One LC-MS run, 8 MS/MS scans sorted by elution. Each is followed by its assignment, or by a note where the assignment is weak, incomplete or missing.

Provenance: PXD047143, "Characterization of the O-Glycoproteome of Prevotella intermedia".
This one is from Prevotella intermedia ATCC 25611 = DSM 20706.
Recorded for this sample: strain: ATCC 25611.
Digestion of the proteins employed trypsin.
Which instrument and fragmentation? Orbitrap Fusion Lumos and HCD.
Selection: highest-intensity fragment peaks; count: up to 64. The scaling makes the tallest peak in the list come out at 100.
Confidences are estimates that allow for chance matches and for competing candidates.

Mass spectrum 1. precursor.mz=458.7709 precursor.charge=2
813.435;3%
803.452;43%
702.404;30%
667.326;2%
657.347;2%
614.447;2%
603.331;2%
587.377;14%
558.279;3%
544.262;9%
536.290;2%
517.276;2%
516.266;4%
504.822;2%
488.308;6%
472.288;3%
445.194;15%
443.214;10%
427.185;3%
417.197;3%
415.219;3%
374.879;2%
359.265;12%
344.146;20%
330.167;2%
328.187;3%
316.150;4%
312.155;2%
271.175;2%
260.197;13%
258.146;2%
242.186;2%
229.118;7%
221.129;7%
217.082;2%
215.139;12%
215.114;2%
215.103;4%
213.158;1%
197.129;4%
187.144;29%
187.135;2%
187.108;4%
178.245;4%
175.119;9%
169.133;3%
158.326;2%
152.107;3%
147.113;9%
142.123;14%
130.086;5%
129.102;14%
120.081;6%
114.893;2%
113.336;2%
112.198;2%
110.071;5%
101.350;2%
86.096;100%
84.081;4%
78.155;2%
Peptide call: LTDAE(me)LIK, moderate, 80%
Identified fragments:
813.435;3% none
803.452;43% y7
702.404;30% y6
667.326;2% none
657.347;2% b6
614.447;2% none
603.331;2% none
587.377;14% y5
558.279;3% none
544.262;9% b5
536.290;2% none
517.276;2% none
516.266;4% a5
504.822;2% none
488.308;6% none
472.288;3% none
445.194;15% none
443.214;10% int. DAE(me)L
427.185;3% none
417.197;3% none
415.219;3% none
374.879;2% none
359.265;12% none
344.146;20% none
330.167;2% b3
328.187;3% int. AE(me)L
316.150;4% none
312.155;2% b3-18
271.175;2% none
260.197;13% y2
258.146;2% none
242.186;2% y2-18
229.118;7% none
221.129;7% none
217.082;2% int. TD
215.139;12% b2
215.114;2% none
215.103;4% int. AE(me)
213.158;1% none
197.129;4% b2-18
187.144;29% a2
187.135;2% none
187.108;4% int. AE(me)-28
178.245;4% none
175.119;9% none
169.133;3% none
158.326;2% none
152.107;3% none
147.113;9% y1
142.123;14% none
130.086;5% y1-17
129.102;14% y1-18
120.081;6% none
114.893;2% none
113.336;2% none
112.198;2% none
110.071;5% none
101.350;2% none
86.096;100% imm L/I
84.081;4% imm K-17
78.155;2% none

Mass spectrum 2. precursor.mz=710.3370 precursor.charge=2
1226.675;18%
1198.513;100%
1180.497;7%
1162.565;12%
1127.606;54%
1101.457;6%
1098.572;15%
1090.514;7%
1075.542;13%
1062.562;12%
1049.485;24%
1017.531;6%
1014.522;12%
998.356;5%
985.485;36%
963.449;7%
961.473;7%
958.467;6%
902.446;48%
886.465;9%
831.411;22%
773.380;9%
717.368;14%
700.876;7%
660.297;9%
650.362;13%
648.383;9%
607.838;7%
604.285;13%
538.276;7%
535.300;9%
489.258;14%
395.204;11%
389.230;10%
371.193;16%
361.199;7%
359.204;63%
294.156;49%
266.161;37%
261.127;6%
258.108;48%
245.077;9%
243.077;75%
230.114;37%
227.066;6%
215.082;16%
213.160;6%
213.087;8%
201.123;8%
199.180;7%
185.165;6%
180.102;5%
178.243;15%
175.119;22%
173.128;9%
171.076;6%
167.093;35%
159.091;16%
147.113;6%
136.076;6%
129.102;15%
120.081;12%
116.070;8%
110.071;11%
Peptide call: NE(me)IM(ox)ANIDQWR, high, 90%
Identified fragments:
1226.675;18% none
1198.513;100% none
1180.497;7% none
1162.565;12% y9
1127.606;54% none
1101.457;6% none
1098.572;15% y9-64
1090.514;7% none
1075.542;13% none
1062.562;12% none
1049.485;24% y8
1017.531;6% none
1014.522;12% none
998.356;5% none
985.485;36% y8-64
963.449;7% none
961.473;7% none
958.467;6% none
902.446;48% y7
886.465;9% none
831.411;22% y6
773.380;9% none
717.368;14% y5
700.876;7% none
660.297;9% none
650.362;13% none
648.383;9% none
607.838;7% none
604.285;13% y4
538.276;7% none
535.300;9% none
489.258;14% y3
395.204;11% none
389.230;10% none
371.193;16% b3
361.199;7% y2
359.204;63% none
294.156;49% none
266.161;37% none
261.127;6% none
258.108;48% b2
245.077;9% none
243.077;75% none
230.114;37% a2
227.066;6% none
215.082;16% none
213.160;6% none
213.087;8% none
201.123;8% none
199.180;7% none
185.165;6% none
180.102;5% none
178.243;15% none
175.119;22% y1
173.128;9% none
171.076;6% none
167.093;35% none
159.091;16% imm W
147.113;6% none
136.076;6% none
129.102;15% none
120.081;12% none
116.070;8% none
110.071;11% none

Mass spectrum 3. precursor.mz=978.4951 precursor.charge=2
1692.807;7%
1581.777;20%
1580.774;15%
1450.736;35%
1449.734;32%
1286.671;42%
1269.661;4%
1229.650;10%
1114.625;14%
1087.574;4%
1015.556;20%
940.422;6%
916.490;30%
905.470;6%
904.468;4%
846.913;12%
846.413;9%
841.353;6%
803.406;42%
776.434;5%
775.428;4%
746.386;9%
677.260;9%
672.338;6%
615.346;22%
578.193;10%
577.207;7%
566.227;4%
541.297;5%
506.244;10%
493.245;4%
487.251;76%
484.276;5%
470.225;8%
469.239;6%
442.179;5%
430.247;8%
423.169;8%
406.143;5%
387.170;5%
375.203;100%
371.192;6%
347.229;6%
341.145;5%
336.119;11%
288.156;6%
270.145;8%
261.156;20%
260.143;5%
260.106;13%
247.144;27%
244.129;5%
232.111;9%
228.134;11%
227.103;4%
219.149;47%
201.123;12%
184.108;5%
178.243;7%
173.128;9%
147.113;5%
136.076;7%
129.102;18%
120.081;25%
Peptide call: FVQMYGDVVLGMKPENK via the M+1 peak, very high, 99%
Identified fragments:
1692.807;7% none
1581.777;20% y14 13C
1580.774;15% y14
1450.736;35% y13 13C
1449.734;32% y13
1286.671;42% y12
1269.661;4% y12-17
1229.650;10% y11
1114.625;14% y10
1087.574;4% none
1015.556;20% y9
940.422;6% b8
916.490;30% y8
905.470;6% none
904.468;4% none
846.913;12% y15-17^2 13C
846.413;9% y15-17^2
841.353;6% b7
803.406;42% y7
776.434;5% none
775.428;4% none
746.386;9% y6
677.260;9% none
672.338;6% none
615.346;22% y5
578.193;10% none
577.207;7% none
566.227;4% none
541.297;5% none
506.244;10% b4
493.245;4% none
487.251;76% y4
484.276;5% none
470.225;8% y4-17
469.239;6% y4-18
442.179;5% none
430.247;8% int. LGMK
423.169;8% int. QMY
406.143;5% none
387.170;5% none
375.203;100% b3
371.192;6% int. GDVV
347.229;6% none
341.145;5% int. PEN
336.119;11% int. YGD
288.156;6% none
270.145;8% none
261.156;20% y2
260.143;5% int. MK
260.106;13% int. QM
247.144;27% b2
244.129;5% y2-17
232.111;9% int. QM-28
228.134;11% int. VQ
227.103;4% int. PE
219.149;47% a2
201.123;12% none
184.108;5% none
178.243;7% none
173.128;9% none
147.113;5% y1
136.076;7% imm Y
129.102;18% y1-18
120.081;25% imm F

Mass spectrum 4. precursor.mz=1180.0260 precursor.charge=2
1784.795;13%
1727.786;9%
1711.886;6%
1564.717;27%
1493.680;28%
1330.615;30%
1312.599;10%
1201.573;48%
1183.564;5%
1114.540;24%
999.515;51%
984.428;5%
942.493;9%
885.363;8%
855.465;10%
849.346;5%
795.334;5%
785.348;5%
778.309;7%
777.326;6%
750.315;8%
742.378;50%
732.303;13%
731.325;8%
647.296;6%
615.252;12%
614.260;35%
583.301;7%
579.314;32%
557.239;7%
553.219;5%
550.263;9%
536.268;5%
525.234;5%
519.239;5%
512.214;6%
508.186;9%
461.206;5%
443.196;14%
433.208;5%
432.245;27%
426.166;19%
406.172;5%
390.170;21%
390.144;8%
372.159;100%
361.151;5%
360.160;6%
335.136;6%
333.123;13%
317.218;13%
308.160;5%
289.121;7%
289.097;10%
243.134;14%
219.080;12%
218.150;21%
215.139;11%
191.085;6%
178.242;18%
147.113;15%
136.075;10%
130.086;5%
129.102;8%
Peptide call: EIM(ox)ANGYAYESN(deam)GSIYFDVAK, very high, 99%
Identified fragments:
1784.795;13% y16
1727.786;9% y15
1711.886;6% none
1564.717;27% y14
1493.680;28% y13
1330.615;30% y12
1312.599;10% y12-18
1201.573;48% y11
1183.564;5% y11-18
1114.540;24% y10
999.515;51% y9
984.428;5% none
942.493;9% y8
885.363;8% none
855.465;10% y7
849.346;5% b8-17
795.334;5% b7
785.348;5% none
778.309;7% b7-17
777.326;6% b7-18
750.315;8% none
742.378;50% y6
732.303;13% none
731.325;8% none
647.296;6% none
615.252;12% none
614.260;35% b6-18
583.301;7% none
579.314;32% y5
557.239;7% b5-18
553.219;5% none
550.263;9% none
536.268;5% none
525.234;5% int. YFDV
519.239;5% none
512.214;6% none
508.186;9% none
461.206;5% b4
443.196;14% b4-18
433.208;5% a4
432.245;27% y4
426.166;19% int. YFD
406.172;5% int. ANGY
390.170;21% b3
390.144;8% int. M(ox)ANG
372.159;100% b3-18
361.151;5% none
360.160;6% none
335.136;6% int. NGY
333.123;13% int. M(ox)AN
317.218;13% y3
308.160;5% none
289.121;7% none
289.097;10% none
243.134;14% b2
219.080;12% int. M(ox)A
218.150;21% y2
215.139;11% a2
191.085;6% int. M(ox)A-28
178.242;18% none
147.113;15% y1
136.075;10% imm Y
130.086;5% y1-17
129.102;8% y1-18

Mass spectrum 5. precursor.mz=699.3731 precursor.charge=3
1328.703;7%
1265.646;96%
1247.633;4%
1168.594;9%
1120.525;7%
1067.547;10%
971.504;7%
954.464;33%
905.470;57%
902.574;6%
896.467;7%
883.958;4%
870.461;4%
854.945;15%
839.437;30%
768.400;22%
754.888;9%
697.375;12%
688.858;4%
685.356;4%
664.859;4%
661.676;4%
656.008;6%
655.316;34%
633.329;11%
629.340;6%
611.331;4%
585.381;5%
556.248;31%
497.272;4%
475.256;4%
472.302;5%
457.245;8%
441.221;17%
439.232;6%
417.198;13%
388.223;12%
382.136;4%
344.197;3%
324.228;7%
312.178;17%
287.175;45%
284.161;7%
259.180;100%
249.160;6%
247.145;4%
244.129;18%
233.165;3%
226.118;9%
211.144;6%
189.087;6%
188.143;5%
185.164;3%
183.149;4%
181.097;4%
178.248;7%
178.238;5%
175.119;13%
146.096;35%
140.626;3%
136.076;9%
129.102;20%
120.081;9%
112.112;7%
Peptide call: (+26)-IFTSLDKPTIDALVDEHR, high, 85%
Identified fragments:
1328.703;7% b12
1265.646;96% y11
1247.633;4% y11-18
1168.594;9% y10
1120.525;7% none
1067.547;10% y9
971.504;7% none
954.464;33% y8
905.470;57% y16^2
902.574;6% none
896.467;7% y16-18^2
883.958;4% b16-18^2
870.461;4% none
854.945;15% y15^2
839.437;30% y7
768.400;22% y6
754.888;9% y13^2
697.375;12% y12^2
688.858;4% y12-17^2
685.356;4% b6-18
664.859;4% b12^2
661.676;4% none
656.008;6% none
655.316;34% y5
633.329;11% y11^2
629.340;6% b11^2
611.331;4% none
585.381;5% none
556.248;31% y4
497.272;4% none
475.256;4% b4
472.302;5% none
457.245;8% b4-18
441.221;17% y3
439.232;6% none
417.198;13% int. TSLD
388.223;12% b3
382.136;4% int. DEH
344.197;3% none
324.228;7% none
312.178;17% y2
287.175;45% b2
284.161;7% none
259.180;100% a2
249.160;6% none
247.145;4% none
244.129;18% int. DK
233.165;3% none
226.118;9% none
211.144;6% none
189.087;6% int. TS
188.143;5% none
185.164;3% none
183.149;4% none
181.097;4% none
178.248;7% none
178.238;5% none
175.119;13% y1
146.096;35% none
140.626;3% none
136.076;9% none
129.102;20% none
120.081;9% imm F
112.112;7% a1

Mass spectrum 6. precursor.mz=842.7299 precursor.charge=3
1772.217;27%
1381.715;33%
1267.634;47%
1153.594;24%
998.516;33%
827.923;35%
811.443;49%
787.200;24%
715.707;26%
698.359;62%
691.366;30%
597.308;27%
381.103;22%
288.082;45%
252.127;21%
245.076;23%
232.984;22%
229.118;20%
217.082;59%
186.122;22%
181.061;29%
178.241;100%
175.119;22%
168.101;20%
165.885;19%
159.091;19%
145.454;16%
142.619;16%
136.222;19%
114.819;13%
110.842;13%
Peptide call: DENGDIDISWIN(deam)NDLITHVADR, low, 45%; alternatively DEN(deam)GDIDISWINNDLITHVADR, very low, 10%
Identified fragments for the leading candidate:
1772.217;27% none
1381.715;33% y12
1267.634;47% none
1153.594;24% y10
998.516;33% y17^2
827.923;35% y14^2
811.443;49% y7
787.200;24% none
715.707;26% none
698.359;62% y6
691.366;30% y12^2
597.308;27% y5
381.103;22% none
288.082;45% none
252.127;21% none
245.076;23% b2
232.984;22% none
229.118;20% int. DI
217.082;59% a2
186.122;22% none
181.061;29% none
178.241;100% none
175.119;22% y1
168.101;20% none
165.885;19% none
159.091;19% imm W
145.454;16% none
142.619;16% none
136.222;19% none
114.819;13% none
110.842;13% none

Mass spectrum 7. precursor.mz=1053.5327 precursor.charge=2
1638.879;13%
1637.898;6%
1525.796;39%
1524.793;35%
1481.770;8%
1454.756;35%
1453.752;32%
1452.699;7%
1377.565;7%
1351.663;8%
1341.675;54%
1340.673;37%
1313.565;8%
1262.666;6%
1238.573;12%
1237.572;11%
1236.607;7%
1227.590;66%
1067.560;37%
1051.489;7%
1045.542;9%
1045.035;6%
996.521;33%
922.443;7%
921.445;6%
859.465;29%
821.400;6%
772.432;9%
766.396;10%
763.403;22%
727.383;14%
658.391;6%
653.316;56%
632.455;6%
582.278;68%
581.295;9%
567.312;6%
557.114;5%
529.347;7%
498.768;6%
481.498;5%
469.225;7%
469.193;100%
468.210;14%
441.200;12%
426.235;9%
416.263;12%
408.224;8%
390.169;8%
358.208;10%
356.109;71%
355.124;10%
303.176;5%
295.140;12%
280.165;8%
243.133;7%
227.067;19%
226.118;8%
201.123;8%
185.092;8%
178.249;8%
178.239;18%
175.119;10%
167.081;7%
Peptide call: EN(-nh3)ELLALLC(cam)AHSNEILQR, moderate, 70%
Identified fragments:
1638.879;13% none
1637.898;6% none
1525.796;39% y13 13C
1524.793;35% y13
1481.770;8% none
1454.756;35% y12 13C
1453.752;32% y12
1452.699;7% none
1377.565;7% none
1351.663;8% none
1341.675;54% y11 13C
1340.673;37% y11
1313.565;8% none
1262.666;6% none
1238.573;12% none
1237.572;11% none
1236.607;7% none
1227.590;66% y10
1067.560;37% y9
1051.489;7% none
1045.542;9% none
1045.035;6% none
996.521;33% y8
922.443;7% none
921.445;6% none
859.465;29% y7
821.400;6% none
772.432;9% y6
766.396;10% b7
763.403;22% none
727.383;14% y12^2
658.391;6% y5
653.316;56% b6
632.455;6% none
582.278;68% b5
581.295;9% none
567.312;6% none
557.114;5% none
529.347;7% y4
498.768;6% none
481.498;5% none
469.225;7% none
469.193;100% b4
468.210;14% none
441.200;12% a4
426.235;9% none
416.263;12% y3
408.224;8% none
390.169;8% none
358.208;10% none
356.109;71% b3
355.124;10% none
303.176;5% y2
295.140;12% none
280.165;8% none
243.133;7% int. EL
227.067;19% b2
226.118;8% none
201.123;8% none
185.092;8% none
178.249;8% none
178.239;18% none
175.119;10% y1
167.081;7% none

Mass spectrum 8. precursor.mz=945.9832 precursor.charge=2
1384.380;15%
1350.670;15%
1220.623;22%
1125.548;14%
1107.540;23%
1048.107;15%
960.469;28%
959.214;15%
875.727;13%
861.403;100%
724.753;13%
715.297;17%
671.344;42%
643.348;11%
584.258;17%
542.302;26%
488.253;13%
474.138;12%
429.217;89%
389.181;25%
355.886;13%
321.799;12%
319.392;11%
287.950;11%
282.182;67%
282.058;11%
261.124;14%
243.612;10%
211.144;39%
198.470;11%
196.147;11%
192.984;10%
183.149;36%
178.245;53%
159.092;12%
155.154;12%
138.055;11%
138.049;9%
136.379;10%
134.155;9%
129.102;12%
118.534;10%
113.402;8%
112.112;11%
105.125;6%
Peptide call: (+26)-IAAM(ox)IELFVPEDELMK, high, 90%
Identified fragments:
1384.380;15% none
1350.670;15% none
1220.623;22% y10
1125.548;14% none
1107.540;23% y9
1048.107;15% none
960.469;28% y8
959.214;15% none
875.727;13% none
861.403;100% y7
724.753;13% none
715.297;17% int. PEDELM
671.344;42% b6
643.348;11% a6
584.258;17% int. PEDEL
542.302;26% b5
488.253;13% none
474.138;12% none
429.217;89% b4
389.181;25% none
355.886;13% none
321.799;12% none
319.392;11% none
287.950;11% none
282.182;67% b3
282.058;11% none
261.124;14% y2-17
243.612;10% none
211.144;39% b2
198.470;11% none
196.147;11% none
192.984;10% none
183.149;36% a2
178.245;53% none
159.092;12% none
155.154;12% none
138.055;11% none
138.049;9% none
136.379;10% none
134.155;9% none
129.102;12% y1-18
118.534;10% none
113.402;8% none
112.112;11% a1
105.125;6% none